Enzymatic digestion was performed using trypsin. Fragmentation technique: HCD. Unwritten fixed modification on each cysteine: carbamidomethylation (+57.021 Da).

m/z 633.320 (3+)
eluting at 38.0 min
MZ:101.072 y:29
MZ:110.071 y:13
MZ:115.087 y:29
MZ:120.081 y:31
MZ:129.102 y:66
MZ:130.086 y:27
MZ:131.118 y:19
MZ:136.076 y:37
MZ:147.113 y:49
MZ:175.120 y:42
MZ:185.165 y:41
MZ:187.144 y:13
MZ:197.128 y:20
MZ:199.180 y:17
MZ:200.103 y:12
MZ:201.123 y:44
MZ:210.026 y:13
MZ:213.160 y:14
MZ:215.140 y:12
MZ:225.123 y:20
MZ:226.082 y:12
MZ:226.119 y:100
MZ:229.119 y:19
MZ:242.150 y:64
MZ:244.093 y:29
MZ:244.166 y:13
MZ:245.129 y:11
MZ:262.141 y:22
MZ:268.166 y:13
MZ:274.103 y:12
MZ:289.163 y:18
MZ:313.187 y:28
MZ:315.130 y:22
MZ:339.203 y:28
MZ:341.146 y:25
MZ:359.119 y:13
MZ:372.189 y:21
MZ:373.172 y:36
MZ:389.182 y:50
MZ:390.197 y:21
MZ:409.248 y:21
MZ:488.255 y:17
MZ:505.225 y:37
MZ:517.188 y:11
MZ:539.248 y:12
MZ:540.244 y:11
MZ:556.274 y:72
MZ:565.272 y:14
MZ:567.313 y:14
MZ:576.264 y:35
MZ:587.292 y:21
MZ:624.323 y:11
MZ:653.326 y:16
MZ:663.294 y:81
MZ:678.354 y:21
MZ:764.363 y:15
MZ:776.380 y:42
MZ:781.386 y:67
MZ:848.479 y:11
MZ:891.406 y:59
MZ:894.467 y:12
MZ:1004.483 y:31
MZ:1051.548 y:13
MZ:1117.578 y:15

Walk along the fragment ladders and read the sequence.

The precursor appears at m/z 633.320 with charge 3+; its neutral mass is 1896.938 Da.

y-ion ladder, read starting at the C-terminus, from H2O plus a proton (19.018):
y1 147.113: +128.095 = K
y2 262.141: +115.028 = D
y3 390.197: +128.056 = Q
y4 505.225: +115.028 = D
y5 576.264: +71.039 = A
y6 663.294: +87.030 = S
y7 776.380: +113.086 = L/I
y8 891.406: +115.026 = D
y9 1004.483: +113.077 = L/I
y10 1117.578: +113.095 = L/I
Subtracting the last y ion from MH+: 780.37 = a gap of unknown composition

From a start of one proton (1.007), the b ions read from the N-terminal end:
b2 242.150: +241.143 = maybe L/I + Q; order not shown
b3 313.187: +71.037 = A
b5 556.274: +243.087 = maybe D + Q, or E + N, or G + W; order not shown
b6 653.326: +97.052 = P
b7 781.386: +128.060 = Q
b8 894.467: +113.081 = L/I

So far the sequence reads [gap 241.143]A[gap 243.087]PQLLDLSADQDK, with masses in place of the unread parts. Mass does not tell L from I, so L stands for either.

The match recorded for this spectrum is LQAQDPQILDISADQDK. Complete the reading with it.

LQ accounts for the 241.143 gap (calc. 241.143).
QD accounts for the 243.087 gap (calc. 243.086).
Its calculated mass is 1896.943 Da, and the precursor gives 1896.938.

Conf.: very high
Fragment annotation:
101.072	imm. Q
129.102	y1-H2O
130.086	y1-NH3
147.113	y1
200.103	int QA
201.123	int IS
225.123	b2-NH3
226.119	int PQ
229.119	int LD
242.150	b2
244.093	int QD
262.141	y2
274.103	int SAD
313.187	b3
315.130	int AQD
339.203	int PQI
341.146	int QDP
359.119	int DQD
372.189	y3-H2O
373.172	y3-NH3
390.197	y3
505.225	y4
539.248	b5-NH3
556.274	b5
567.313	int PQILD
576.264	y5
653.326	b6
663.294	y6
764.363	b7-NH3
776.380	y7
781.386	b7
891.406	y8
894.467	b8
1004.483	y9
1117.578	y10